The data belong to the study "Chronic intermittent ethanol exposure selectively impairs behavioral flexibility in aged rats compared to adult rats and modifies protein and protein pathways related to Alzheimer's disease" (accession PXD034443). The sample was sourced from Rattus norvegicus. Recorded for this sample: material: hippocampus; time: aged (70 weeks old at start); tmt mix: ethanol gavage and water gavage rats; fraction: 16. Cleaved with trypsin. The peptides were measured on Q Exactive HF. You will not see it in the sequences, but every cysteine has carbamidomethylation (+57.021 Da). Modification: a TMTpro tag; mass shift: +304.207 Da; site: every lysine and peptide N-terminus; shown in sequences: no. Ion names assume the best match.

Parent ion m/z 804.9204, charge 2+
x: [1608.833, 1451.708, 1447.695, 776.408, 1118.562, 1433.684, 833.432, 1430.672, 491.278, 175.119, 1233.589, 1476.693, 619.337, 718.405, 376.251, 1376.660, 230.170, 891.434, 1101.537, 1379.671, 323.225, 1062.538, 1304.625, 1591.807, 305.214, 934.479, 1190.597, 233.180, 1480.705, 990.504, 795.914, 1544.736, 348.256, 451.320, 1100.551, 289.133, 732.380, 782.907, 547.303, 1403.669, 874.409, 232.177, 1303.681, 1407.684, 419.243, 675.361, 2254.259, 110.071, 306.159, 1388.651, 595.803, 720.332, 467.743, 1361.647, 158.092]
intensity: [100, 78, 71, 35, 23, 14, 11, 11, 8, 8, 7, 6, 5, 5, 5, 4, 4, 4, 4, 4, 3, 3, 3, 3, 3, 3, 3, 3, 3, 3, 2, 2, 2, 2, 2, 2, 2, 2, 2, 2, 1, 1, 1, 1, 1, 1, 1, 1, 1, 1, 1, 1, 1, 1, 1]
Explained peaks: {"175.119": "y1 +R", "306.159": "y2 +M", "419.243": "y3 +L", "547.303": "y4 +Q", "675.361": "y5 +Q", "776.408": "y6 +T", "891.434": "y7 +D", "990.504": "y8 +V", "1118.562": "y9 +Q", "1233.589": "y10 +D", "376.251": "b1 +A", "491.278": "b2 +D", "619.337": "b3 +Q", "718.405": "b4 +V", "833.432": "b5 +D", "934.479": "b6 +T", "1062.538": "b7 +Q", "1190.597": "b8 +Q", "1303.681": "b9 +L", "158.092": "y1-NH3", "289.133": "y2-NH3", "874.409": "y7-NH3", "1100.551": "y9-H2O", "1101.537": "y9-NH3", "348.256": "a1", "795.914": "p-H2O 2+", "1608.833": "p", "305.214": "whole tag"}
Putative peptide: ADQVDTQQLMR
Estimated probability: 0.99
PTMs: only the fixed ones
Precursor mass error: +0.0 ppm
Intensity explained: 52%
Bonds covered: 10 of 10
Organism: Rattus norvegicus
Precursor neutral mass: 1607.826 Da
Order taken from the database: none